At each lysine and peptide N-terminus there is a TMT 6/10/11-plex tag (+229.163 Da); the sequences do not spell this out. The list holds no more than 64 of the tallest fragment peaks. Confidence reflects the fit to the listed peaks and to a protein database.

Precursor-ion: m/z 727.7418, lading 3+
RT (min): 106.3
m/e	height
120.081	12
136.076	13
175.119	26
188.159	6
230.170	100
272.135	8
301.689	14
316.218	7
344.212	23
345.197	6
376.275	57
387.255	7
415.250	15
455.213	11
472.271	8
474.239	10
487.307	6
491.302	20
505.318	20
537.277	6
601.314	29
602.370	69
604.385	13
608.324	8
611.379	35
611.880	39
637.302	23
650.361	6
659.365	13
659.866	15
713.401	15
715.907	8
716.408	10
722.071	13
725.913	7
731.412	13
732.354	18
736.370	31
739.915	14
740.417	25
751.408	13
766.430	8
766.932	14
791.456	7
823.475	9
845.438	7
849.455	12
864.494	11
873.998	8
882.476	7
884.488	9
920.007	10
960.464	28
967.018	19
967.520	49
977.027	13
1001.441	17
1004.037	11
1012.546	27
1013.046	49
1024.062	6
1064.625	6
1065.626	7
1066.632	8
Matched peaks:
175.12  y1 +R
537.28  y4 +TFN
650.36  y5 +L
751.41  y6 +T
864.49  y7 +L
611.38  y8^2+ +K
344.21  b1 +N
415.25  b2 +A
472.27  b3 +G
601.31  b4 +E
732.35  b5 +M
845.44  b6 +I
960.46  b7 +D
659.37  b8^2+ +K
715.91  b9^2+ +L
766.43  b10^2+ +T
272.14  y2-NH3
602.37  y8-H2O^2+
316.22  a1
387.26  a2
722.07  p-NH3^3+
120.08  immonium F
230.17  cleaved tag
611.88  y8^2+ 13C
659.87  b8^2+ 13C
716.41  b9^2+ 13C
766.93  b10^2+ 13C
Peptide call: NAGEMIDKLTLTFNR (confidence 99%)
Modified residues: only the fixed ones
Formula: C90[13C]8H163N23[15N]2O28S
Precursor error: +0.3 ppm
Cleavages seen: 12 of 14
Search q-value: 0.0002
Organism: Drosophila melanogaster
Residues the ladder does not order: T12-N14

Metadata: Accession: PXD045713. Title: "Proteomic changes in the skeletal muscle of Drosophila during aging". organism=Drosophila melanogaster. Sample conditions: run type: fraction series; strain: w1118; material: thorax (skeletal muscle), male; mixed conditions: age 1 week and 8 weeks; fraction: 9. The protein sample was treated with trypsin for digestion. Instrument: Orbitrap Fusion; fragmentation: HCD.